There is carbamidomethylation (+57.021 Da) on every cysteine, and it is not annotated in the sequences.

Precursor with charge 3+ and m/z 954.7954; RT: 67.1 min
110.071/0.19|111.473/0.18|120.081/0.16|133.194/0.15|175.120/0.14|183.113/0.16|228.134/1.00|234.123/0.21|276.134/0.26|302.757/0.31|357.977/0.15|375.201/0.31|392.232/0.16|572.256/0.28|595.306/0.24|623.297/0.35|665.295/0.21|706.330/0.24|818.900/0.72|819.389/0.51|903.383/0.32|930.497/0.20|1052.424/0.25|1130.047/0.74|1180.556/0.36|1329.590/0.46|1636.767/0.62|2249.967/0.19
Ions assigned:
mz,ion
228.134,b2
1130.047,y20^2
818.900,y14^2
1636.767,y14
1329.590,y11
1180.556,y21^2
623.297,internal PGMLSH
903.383,y7
375.201,b3
572.256,y4
276.134,internal FQ
665.295,y11^2
110.071,imm. H
120.081,imm. F
175.120,y1
Peptide candidates: {"INFQTPGMLSHPPIPITDMAEHMER": "probable"}
Modified residues: none
Chemical formula: C125H196N34O37S3
Calculated monoisotopic mass: 2861.3663 Da
Precursor mass error: -0.7 ppm
Bond coverage: 9 of 24
Measured neutral mass: 2861.364 Da
Residues whose order the peaks leave open: I1-N2, P6-H11, P12-I14, P15-D18, M19-E21, H22-E24

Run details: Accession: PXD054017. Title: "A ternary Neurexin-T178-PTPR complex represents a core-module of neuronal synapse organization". The study covers Mus musculus and Rattus norvegicus. Experimental condition: genotype: T178B knockdown (shRNA); treatment: affinity purification with anti-PTPRS; method: Q Exactive HF-X, HCD top25. Proteins were proteolysed with trypsin.